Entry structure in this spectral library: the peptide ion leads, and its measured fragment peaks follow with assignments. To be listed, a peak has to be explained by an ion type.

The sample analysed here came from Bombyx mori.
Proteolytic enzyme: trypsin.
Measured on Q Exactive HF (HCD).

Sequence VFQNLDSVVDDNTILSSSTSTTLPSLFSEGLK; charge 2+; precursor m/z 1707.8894
120.081 6 imm. F
129.103 3 y1-H2O
147.113 4 y1
228.135 3 int(NL)
243.109 4 int(QN)
276.135 5 int(FQ)
317.219 8 y3
375.204 4 b3
446.262 5 y4
471.221 3 int(QNLD)
489.247 4 b4
533.294 15 y5
602.332 6 b5
661.319 3 int(PSLFSE)
680.364 14 y6
717.358 6 b6
787.368 4 b7-NH3
793.447 5 y7
804.386 4 b7
885.451 6 b8-H2O
903.459 8 b8
959.529 4 y9-H2O
977.533 100 y9
1002.530 6 b9
1090.618 13 y10
1191.668 9 y11
1292.716 7 y12
1379.749 7 y13
1480.805 4 y14
1481.804 5 y14 M+1
1560.763 4 b14
1561.758 5 b14 M+1
1567.824 6 y15
1568.831 7 y15 M+1
1654.861 8 y16
1655.866 11 y16 M+1
1673.831 5 b15
1741.891 12 y17
1742.893 18 y17 M+1
1854.976 11 y18
1855.976 17 y18 M+1
Match confidence: high

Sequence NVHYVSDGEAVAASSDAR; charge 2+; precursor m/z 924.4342
136.076 13 imm. Y
175.119 16 y1
186.124 13 a2
246.156 64 y2
273.135 17 int(HY-CO)
301.130 31 int(HY)
333.168 40 b3-H2O
351.178 86 b3
400.198 12 int(VHY)
486.247 10 a4
514.242 46 b4
535.248 9 y5
606.285 11 y6
613.310 24 b5
677.322 22 y7
776.390 12 y8
815.369 9 b7
817.875 46 y16^2
847.430 19 y9
915.425 8 precursor-H2O^2
915.923 16 precursor-NH3^2
1033.492 54 y11
1148.520 23 y12
1171.541 8 b11
1235.551 100 y13
1334.621 91 y14
1497.683 76 y15
1634.741 9 y16
Match confidence: high

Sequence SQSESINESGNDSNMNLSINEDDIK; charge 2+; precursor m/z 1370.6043
129.103 34 y1-H2O
130.087 15 y1-NH3
147.113 29 y1
199.072 10 b2-NH3
216.099 41 b2
244.094 14 int(NE)
260.198 38 y2
286.105 13 b3-NH3
303.131 11 b3
304.114 10 int(SES)
375.225 14 y3
414.164 14 b4-H2O
474.149 13 int(NEDD)
490.252 20 y4
501.195 12 b5-H2O
519.206 10 b5
614.279 10 b6-H2O
619.296 19 y5
733.339 89 y6
846.426 35 y7
875.378 14 b8
933.457 100 y8
1046.547 27 y9
1160.587 34 y10
1291.622 18 y11
1361.601 21 precursor-H2O^2
1362.094 53 precursor-NH3^2
1405.664 13 y12
1492.702 21 y13
1607.726 10 y14
1778.794 15 y16
1865.822 21 y17
2108.909 12 y19
Match confidence: high

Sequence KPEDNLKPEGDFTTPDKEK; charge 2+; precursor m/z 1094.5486
129.102 32 y1-H2O
226.155 8 b2
244.129 6 int(DK)
258.146 5 y2-H2O
276.156 7 y2
337.188 9 b3-H2O
341.183 19 int(PDK)
342.131 6 int(PED)
355.199 7 b3
404.251 26 y3
452.215 6 b4-H2O
456.173 7 int(PEDN)
470.225 32 b4
567.241 8 b5-NH3
569.258 13 int(PEDNL)
584.269 6 b5
598.323 6 y5-H2O
616.331 61 y5
669.358 9 a6
680.327 9 b6-NH3
697.352 43 b6
717.379 13 y6
807.437 10 b7-H2O
808.428 9 b7-NH3
818.428 6 y7
825.448 65 b7
948.474 5 y8-NH3
956.973 5 b17^2
965.496 20 y8
981.969 10 y17^2
1012.490 8 b18-H2O^2
1012.986 11 b18-NH3^2
1021.493 18 b18^2
1030.497 30 y18^2
1051.547 6 b9
1085.540 56 precursor-H2O^2
1137.548 14 y10
1223.592 17 b11
1345.633 12 y12-H2O
1363.640 100 y12
1471.714 5 b13
1491.735 17 y13
1554.751 11 b14-H2O
1572.755 20 b14
1718.862 9 y15
1784.836 10 b16
Match confidence: high